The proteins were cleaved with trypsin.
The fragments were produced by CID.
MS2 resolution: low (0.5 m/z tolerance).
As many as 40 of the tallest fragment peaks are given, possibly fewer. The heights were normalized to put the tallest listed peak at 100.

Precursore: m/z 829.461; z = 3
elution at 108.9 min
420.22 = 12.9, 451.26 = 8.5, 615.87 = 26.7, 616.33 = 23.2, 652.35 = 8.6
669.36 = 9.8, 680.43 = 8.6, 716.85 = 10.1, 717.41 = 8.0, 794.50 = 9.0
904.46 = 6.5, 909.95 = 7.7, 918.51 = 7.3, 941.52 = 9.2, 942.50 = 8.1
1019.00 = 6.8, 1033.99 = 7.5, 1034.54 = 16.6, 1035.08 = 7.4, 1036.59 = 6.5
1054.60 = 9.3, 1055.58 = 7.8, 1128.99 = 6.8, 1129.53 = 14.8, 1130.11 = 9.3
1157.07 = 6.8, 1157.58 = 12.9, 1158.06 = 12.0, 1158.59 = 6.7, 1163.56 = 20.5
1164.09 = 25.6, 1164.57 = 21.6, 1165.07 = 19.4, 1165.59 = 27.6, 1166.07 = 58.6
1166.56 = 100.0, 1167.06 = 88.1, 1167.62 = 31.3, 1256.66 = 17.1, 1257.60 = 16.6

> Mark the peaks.
615.87 [y4²⁺], 1256.66 [b8], 1034.54 [y11²⁺], 1257.60 [b8 iso1], 420.22 [b1], 716.85 [y6²⁺], 669.36 [y2], 1054.60 [b6], 941.52 [b5], 794.50 [b4], 680.43 [b3], 652.35 [y2-NH3 or a3], 451.26 [y1], 1055.58 [b6 iso1], 909.95 [b10²⁺], 1019.00 [b11²⁺], 1036.59 [b6-H2O], 904.46 [y9²⁺]

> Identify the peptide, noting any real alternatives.
#1 (tmtpro)-DFINFISDK(tmtpro)EW(diox)K(tmtpro): strong, 90%

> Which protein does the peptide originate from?
Thioredoxin-related transmembrane protein 1 (TMX1, Q9H3N1), residues 122 to 133.